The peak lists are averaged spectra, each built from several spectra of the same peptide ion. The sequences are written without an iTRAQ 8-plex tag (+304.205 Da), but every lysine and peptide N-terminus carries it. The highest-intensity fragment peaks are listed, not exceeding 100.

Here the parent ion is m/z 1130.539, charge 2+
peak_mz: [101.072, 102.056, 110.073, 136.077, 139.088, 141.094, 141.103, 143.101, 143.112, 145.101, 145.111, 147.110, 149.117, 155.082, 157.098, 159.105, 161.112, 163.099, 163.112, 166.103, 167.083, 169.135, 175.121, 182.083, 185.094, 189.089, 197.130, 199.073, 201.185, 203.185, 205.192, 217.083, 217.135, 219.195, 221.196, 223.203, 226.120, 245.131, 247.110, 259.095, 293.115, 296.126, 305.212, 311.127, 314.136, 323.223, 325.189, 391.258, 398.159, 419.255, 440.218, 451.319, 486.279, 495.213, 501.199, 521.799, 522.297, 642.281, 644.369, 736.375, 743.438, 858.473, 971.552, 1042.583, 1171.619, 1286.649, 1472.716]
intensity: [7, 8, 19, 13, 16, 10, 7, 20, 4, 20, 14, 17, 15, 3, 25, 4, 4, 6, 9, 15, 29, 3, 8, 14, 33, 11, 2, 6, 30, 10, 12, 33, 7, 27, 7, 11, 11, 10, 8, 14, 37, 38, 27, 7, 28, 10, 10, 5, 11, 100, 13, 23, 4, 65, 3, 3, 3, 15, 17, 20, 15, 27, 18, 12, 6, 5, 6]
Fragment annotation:
101.072  Q immonium
102.056  E immonium
136.077  Y immonium
182.083  y1
293.115  y2-H2O
296.126  PSE-H2O internal
305.212  whole tag
311.127  y2
314.136  PSE internal
325.189  PQV internal
391.258  a1
398.159  y3
419.255  b1
440.218  PQVD internal
495.213  y4
642.281  y5
644.369  b3
743.438  b4
858.473  b5
971.552  b6
1042.583  b7
1171.619  b8
1286.649  b9
Proposed peptides:
- NPQVDIAEDNAFFPSEY [near certain, 99%]
Elemental formula: C95[13C]7H146N23[15N]O34
Cleavages seen: 13 of 16
From protein: Protein/nucleic acid deglycase 1 (hchA, P31658)
Position in protein: 8-24
Organism: Escherichia coli
Order taken from the database: P2-Q3, N10-F12

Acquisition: The sample was taken from Escherichia coli. The technique used to fragment the peptides was HCD.